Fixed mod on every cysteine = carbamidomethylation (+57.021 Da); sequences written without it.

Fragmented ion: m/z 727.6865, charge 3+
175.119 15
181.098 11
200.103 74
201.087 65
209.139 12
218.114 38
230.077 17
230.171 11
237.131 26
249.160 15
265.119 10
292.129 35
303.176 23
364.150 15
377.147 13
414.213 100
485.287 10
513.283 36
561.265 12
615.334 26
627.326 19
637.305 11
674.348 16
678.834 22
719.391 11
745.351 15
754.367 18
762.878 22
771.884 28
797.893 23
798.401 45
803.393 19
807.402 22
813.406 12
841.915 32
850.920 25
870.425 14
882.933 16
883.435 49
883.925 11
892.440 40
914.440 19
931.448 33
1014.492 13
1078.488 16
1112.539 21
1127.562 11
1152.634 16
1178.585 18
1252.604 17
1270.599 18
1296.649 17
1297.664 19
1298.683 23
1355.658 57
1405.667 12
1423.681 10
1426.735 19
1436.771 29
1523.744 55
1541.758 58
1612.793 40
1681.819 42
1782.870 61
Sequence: YIHVNWTGRGGNVSASTYQA
Match probability: 99%
PTMs: none
Monoisotopic mass: 2180.0399 Da
Error: -1.0 ppm
Explained intensity: 54%
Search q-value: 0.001
Protein's organism: Sordaria macrospora
Measured neutral mass: 2180.038 Da
Residues the ladder does not order: Y1-H3, G8-R9, G10-N12, V13-S14, S16-Y18, Q19-A20
Ion assignments:
y2-H2O: 200.103
y2-NH3: 201.087
y2: 218.114
a2: 249.160
internal TY: 265.119
internal YQ: 292.129
y3-NH3: 364.150
b3: 414.213
a4: 485.287
b4: 513.283
b5: 627.326
b14-NH3++: 762.878
b15-H2O++: 797.893
b6: 813.406
b16-NH3++: 841.915
b17-NH3++: 892.440
b7: 914.440
b9: 1127.562
b12: 1355.658
b14-H2O: 1523.744
b14: 1541.758
b15: 1612.793
b16-H2O: 1681.819
b17-H2O: 1782.870

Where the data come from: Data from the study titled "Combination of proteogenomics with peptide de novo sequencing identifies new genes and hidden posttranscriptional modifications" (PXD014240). Species of origin: Sordaria macrospora. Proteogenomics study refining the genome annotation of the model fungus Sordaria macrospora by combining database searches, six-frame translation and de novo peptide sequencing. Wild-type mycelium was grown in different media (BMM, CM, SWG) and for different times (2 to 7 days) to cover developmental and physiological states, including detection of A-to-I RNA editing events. Conditions of this sample: strain: R19027 (wild type); genotype: wild type; genome: PRJNA391581; material: mycelium; time: 7 days; medium: BMM liquid medium; method: trypsin digestion, pH 8. Digestion: trypsin.